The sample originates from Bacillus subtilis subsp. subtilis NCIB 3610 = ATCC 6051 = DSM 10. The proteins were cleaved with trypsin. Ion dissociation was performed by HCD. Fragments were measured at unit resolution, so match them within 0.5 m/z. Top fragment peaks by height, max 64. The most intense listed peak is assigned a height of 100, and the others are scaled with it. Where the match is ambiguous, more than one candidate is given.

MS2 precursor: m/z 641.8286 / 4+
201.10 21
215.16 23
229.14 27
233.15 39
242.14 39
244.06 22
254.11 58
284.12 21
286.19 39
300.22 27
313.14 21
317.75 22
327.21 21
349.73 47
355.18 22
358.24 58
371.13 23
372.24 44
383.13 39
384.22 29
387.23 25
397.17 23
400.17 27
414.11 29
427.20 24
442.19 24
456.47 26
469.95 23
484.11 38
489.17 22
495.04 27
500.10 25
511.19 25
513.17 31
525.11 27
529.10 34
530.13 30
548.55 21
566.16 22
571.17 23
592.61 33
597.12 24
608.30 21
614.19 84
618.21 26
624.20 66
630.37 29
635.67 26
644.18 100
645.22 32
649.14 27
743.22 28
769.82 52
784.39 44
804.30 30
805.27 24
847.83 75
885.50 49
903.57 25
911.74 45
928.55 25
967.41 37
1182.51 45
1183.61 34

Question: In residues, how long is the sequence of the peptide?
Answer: It has 21 residues.

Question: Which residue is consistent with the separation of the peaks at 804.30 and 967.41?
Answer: Spacing 163.11 -> tyrosine (Y), residue mass 163.06.

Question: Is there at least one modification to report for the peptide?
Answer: Yes, the peptide carries oxidation on M4.

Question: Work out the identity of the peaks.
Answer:
y4: 489.17
y5 +E: 618.21
y6 +W: 804.30
y7 +Y: 967.41
y9 +SQ: 1182.51
y12^2 +ELL: 769.82
y14^2 +GV: 847.83
y15^2 +Q: 911.74
b2 +RP: 254.11
b3 +E: 383.13
b5 +M[Oxidation]N: 644.18
b6 +V: 743.22
b6^2: 372.24
a3: 355.18
b4-NH3 or y12^3: 513.17
b5 13C: 645.22
y9 13C: 1183.61

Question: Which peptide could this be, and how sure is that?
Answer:
- RPEM[Oxidation]NVQGVELLSQYWESVRK: firm

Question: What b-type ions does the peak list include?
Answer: b2, b3, b5 and b6.

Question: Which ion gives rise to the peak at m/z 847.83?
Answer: Ion: y14^2. m/z: 847.83. Corresponds to the last 14 residues (GVELLSQYWESVRK), charge 2+.

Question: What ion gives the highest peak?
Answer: m/z 644.18 is assigned as b5, that is, the first 5 residues (RPEMN), charge 1+.

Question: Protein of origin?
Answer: Pyruvate carboxylase (pyc, Q9KWU4), residues 793 to 813.